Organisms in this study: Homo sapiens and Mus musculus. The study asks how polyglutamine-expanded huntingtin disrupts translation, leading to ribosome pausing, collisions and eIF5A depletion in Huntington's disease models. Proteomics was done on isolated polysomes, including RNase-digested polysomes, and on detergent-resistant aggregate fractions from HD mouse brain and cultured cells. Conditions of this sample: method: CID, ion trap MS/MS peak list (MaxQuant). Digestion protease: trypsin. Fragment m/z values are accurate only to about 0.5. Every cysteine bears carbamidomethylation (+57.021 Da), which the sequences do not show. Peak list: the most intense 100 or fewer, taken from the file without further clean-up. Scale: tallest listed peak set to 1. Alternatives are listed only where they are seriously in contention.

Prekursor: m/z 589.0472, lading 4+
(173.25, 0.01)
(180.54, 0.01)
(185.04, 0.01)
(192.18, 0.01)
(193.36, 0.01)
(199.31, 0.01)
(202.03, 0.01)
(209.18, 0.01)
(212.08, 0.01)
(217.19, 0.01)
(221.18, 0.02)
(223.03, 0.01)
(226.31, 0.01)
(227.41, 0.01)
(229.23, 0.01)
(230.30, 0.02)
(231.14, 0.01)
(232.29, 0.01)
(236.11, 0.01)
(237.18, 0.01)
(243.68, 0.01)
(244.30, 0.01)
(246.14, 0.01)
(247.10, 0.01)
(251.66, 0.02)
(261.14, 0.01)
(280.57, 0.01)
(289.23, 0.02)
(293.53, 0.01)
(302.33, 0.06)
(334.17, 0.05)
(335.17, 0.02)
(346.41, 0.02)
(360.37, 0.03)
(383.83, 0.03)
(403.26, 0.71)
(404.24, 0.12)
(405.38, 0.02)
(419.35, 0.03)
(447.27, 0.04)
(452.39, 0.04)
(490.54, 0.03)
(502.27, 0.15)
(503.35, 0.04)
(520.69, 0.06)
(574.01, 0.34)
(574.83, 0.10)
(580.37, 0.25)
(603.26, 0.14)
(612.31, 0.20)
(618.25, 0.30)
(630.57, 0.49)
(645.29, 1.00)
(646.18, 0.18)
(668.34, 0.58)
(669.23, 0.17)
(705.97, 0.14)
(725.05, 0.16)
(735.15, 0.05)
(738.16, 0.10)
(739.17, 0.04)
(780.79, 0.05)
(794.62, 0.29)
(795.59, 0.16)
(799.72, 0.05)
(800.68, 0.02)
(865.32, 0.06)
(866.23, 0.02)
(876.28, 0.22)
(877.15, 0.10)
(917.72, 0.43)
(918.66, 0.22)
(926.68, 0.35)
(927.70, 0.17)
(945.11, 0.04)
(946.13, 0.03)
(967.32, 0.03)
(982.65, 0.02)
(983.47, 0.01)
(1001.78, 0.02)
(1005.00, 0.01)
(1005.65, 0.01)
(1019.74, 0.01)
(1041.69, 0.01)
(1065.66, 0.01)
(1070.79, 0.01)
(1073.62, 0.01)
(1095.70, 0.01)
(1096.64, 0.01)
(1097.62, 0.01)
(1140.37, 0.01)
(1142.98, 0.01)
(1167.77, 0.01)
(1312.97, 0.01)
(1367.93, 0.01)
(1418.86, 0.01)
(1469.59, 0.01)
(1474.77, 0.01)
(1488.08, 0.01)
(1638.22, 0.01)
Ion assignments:
251.66  y4++
302.33  y5++
334.17  b3
346.41  y2
383.83  y6++
403.26  y3
404.24  y3 13C
419.35  a4
447.27  b4
502.27  y4
503.35  y4 13C
603.26  y5
668.34  y16-H2O+++ or y16-NH3+++
705.97  y17-H2O+++ or y17-NH3+++
725.05  y18-H2O+++ or y18-NH3+++
738.16  b6 or b12++
794.62  b13++
876.28  b14++
917.72  b15-H2O++
926.68  b15++
945.11  y15-H2O++
Candidate sequences:
  YGIICMEDLIHEIYTVGK(carb)R	90%
Modified residues: carbamylation on K18
Precursor mass error: -0.4 ppm
Backbone bonds with an ion: 7 of 18
From protein: Large ribosomal subunit protein uL30 (RPL7, P18124)
Position in protein: 182-200